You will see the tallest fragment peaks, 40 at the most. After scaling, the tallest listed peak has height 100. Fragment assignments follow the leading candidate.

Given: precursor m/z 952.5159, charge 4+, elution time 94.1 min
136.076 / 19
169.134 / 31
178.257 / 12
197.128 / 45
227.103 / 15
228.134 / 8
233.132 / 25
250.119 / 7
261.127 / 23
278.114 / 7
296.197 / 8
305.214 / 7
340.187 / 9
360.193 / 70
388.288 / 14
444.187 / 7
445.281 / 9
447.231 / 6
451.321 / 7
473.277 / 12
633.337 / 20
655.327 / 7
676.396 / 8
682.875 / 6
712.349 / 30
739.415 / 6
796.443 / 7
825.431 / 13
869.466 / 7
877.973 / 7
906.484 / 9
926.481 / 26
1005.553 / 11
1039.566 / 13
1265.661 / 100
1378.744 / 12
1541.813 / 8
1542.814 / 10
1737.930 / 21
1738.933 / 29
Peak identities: 136.076 [imm Y]; 197.128 [b2-CH4SO]; 227.103 [int PE]; 228.134 [int VQ]; 233.132 [a2]; 250.119 [int NY-CO]; 261.127 [b2]; 278.114 [int NY]; 296.197 [b3-CH4SO]; 305.214 [cleaved tag]; 340.187 [int LPE]; 360.193 [b3]; 447.231 [y4]; 473.277 [int IPVY]; 633.337 [b8(2+)]; 655.327 [y6]; 676.396 [int QDK[TMTpro]]; 682.875 [b9(2+)]; 712.349 [y7]; 739.415 [b10(2+)]; 796.443 [b11(2+)]; 825.431 [y8]; 869.466 [y16(2+)]; 877.973 [b12(2+)]; 926.481 [y9]; 1039.566 [y10]; 1265.661 [b8]; 1378.744 [y13]; 1541.813 [y14]; 1542.814 [y14 iso1]; 1737.930 [y16]; 1738.933 [y16 iso1]
Possible identities: {"M[Oxidation]LVQDK[TMTpro]TEVLNYTTIPVYLPEITIGAHQGSR": "99%"}
Modifications: oxidation on M1 and a TMTpro tag on K6 | Chemical formula: C164[13C]7H277N41[15N]2O52S | Precursor error: +2.5 ppm | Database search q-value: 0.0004 | Taxon: Mus musculus | Precursor neutral mass: 3806.034 Da

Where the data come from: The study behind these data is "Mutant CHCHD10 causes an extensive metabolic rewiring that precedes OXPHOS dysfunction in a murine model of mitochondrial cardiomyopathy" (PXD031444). The sample is from Mus musculus. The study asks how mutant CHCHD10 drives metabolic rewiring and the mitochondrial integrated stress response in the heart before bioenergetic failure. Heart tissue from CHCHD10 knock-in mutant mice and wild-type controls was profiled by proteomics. The sample: material: heart. Digestion protease: trypsin. The mass spectrometer used was Orbitrap Fusion Lumos, with HCD as the fragmentation method.